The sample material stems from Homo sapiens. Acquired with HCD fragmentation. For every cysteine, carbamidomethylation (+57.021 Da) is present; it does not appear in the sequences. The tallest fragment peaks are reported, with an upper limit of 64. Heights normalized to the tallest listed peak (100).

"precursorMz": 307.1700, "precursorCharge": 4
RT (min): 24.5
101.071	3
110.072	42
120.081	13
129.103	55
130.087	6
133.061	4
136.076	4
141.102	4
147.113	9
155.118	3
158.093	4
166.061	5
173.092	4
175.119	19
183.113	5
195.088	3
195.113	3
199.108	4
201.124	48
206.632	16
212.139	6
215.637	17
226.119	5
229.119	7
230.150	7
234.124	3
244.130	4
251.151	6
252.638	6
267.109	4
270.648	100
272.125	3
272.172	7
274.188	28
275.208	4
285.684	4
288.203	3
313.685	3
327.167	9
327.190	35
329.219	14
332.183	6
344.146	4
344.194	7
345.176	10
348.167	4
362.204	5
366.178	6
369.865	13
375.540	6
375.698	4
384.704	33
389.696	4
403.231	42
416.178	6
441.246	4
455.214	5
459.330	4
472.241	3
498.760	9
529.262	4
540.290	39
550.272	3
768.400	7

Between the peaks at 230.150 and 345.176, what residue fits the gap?
Taking the difference yields 115.026, in agreement with aspartate (D), residue mass 115.027.

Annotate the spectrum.
175.119 y1, 274.188 y2, 403.231 y3, 540.290 y4, 270.648 y4^2, 327.190 y5^2, 768.400 y6, 384.704 y6^2, 441.246 y7^2, 498.760 y8^2, 375.540 y9^3, 230.150 b2, 345.176 b3, 173.092 b3^2, 158.093 y1-NH3, 375.698 y6-H2O^2, 212.139 b2-H2O, 327.167 b3-H2O, 201.124 internal DI-CO, 229.119 internal DI, 244.130 internal KD, 251.151 internal IH, 267.109 internal HE, 344.146 internal DID, 366.178 internal DIH, 472.241 internal KDID, 110.072 imm H

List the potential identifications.
TKDIDIHEVR
Certainty: almost certain

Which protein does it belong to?
Heterogeneous nuclear ribonucleoprotein U (HNRNPU, Q00839), residues 351 to 360.

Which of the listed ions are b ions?
b2 and b3.

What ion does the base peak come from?
m/z 270.648 is y4^2: the last 4 residues (HEVR), charge 2+.

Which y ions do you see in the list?
y1, y2, y3, y4, y5, y6, y7, y8 and y9.